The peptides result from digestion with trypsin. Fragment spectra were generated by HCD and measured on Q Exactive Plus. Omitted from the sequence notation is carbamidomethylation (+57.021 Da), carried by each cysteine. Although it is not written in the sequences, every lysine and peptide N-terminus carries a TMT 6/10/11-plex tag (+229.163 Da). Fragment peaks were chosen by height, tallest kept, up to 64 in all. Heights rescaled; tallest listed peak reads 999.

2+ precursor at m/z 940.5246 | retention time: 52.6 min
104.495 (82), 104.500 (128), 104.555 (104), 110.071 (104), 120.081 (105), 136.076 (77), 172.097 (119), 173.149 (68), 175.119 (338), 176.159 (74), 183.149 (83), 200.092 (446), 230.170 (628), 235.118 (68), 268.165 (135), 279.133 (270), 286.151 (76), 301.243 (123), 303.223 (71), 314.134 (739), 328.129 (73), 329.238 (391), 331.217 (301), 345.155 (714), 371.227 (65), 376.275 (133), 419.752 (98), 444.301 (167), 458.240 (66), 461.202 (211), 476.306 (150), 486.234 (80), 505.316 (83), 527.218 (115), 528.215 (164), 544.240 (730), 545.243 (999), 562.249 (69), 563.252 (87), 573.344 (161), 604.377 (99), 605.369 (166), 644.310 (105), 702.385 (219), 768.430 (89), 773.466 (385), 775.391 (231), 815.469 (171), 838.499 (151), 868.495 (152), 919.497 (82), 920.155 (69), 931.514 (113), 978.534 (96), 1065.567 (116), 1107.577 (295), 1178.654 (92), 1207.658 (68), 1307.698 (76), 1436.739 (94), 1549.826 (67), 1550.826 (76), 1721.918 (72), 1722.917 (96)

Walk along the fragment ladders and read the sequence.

With m/z 940.5246 and charge 2+, the precursor has a neutral mass of 1879.035 Da.

Here is the y series, read from the C-terminus and starting from water plus a proton (19.018):
y1 175.119: +156.101 = R
y 773.466: +598.347 = a gap (residues unknown)
y 1065.567: +292.101 = a mass that would fit E + Y
y 1178.654: +113.087 = L/I
y 1307.698: +129.044 = E
y 1436.739: +129.041 = E
y 1549.826: +113.087 = L/I
Taking the last y ion from MH+ leaves 330.22 = T with the terminal +229.16

Reading from the N-terminal end, the b series starts at a proton (1.007):
b1 331.217: +330.210 = T with the terminal +229.16
b2 444.301: +113.084 = L/I
b3 573.344: +129.043 = E
b4 702.385: +129.041 = E
b5 815.469: +113.084 = L/I
b6 978.534: +163.065 = Y
b7 1107.577: +129.043 = E

What the steps support is TLEELYE(598.347 Da)R; they leave the rest open. L is written for L/I.

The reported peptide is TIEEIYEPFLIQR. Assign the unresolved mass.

598.347: PFLIQ, 598.348 by calculation
Peptide mass: 1879.029 Da (calculated).

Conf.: 99%
Ion assignments: 175.119 = y1 +R, 773.466 = y6, 1065.567 = y8 +YE, 1178.654 = y9 +I, 1307.698 = y10 +E, 1436.739 = y11 +E, 1549.826 = y12 +I, 331.217 = b1 +T, 444.301 = b2 +I, 573.344 = b3 +E, 702.385 = b4 +E, 815.469 = b5 +I, 978.534 = b6 +Y, 1107.577 = b7 +E, 286.151 = y2-NH3, 303.223 = a1, 931.514 = p-H2O 2+, 120.081 = Imm-F, 136.076 = Imm-Y, 230.170 = intact tag, 1550.826 = y12 13C